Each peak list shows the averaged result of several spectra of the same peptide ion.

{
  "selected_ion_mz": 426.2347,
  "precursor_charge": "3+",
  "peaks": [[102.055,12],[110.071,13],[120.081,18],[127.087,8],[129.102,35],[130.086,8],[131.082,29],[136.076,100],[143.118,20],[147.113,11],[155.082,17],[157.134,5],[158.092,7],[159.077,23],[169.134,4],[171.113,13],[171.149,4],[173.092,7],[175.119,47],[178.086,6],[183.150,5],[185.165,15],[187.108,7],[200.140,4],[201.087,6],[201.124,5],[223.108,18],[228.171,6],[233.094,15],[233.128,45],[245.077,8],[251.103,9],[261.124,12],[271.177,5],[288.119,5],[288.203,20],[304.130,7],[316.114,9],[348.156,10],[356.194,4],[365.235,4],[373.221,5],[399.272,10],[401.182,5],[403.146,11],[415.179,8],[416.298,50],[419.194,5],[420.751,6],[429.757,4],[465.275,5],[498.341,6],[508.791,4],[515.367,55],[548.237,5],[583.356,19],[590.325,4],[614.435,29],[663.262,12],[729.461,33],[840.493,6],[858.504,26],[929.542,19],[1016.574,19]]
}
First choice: PYSAEDVVKLR, 99%
Modified residues: none
Bond coverage: 10 of 10
Protein match: Isocitrate lyase (aceA, P0A9G6)
Taxon: Escherichia coli
Residues the ladder does not order: none
Annotated peaks: 102.06 E immonium; 131.08 SA-CO internal; 136.08 Y immonium; 158.09 y1-NH3; 159.08 SA internal; 173.09 AE-CO internal; 175.12 y1; 200.14 y3-NH3++; 201.09 AE internal; 223.11 YS-CO internal; 228.17 VK internal; 233.09 YS-H2O internal; 233.13 a2; 245.08 ED internal; 251.10 YS internal; 261.12 b2; 271.18 y2-NH3; 288.12 SAE internal; 288.20 y2; 316.11 AED internal; 348.16 b3; 365.24 y6++; 399.27 y3-NH3; 401.18 b4-H2O; 403.15 SAED internal; 415.18 AEDV internal; 416.30 y3; 419.19 b4; 420.75 y7-H2O++; 429.76 y7++; 465.28 y8++; 498.34 y4-NH3; 508.79 y9++; 515.37 y4; 548.24 b5; 590.33 y10++; 614.44 y5; 663.26 b6; 729.46 y6; 840.49 y7-H2O; 858.50 y7; 929.54 y8; 1016.57 y9

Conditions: Organism of origin: Escherichia coli. Fragmentation = HCD.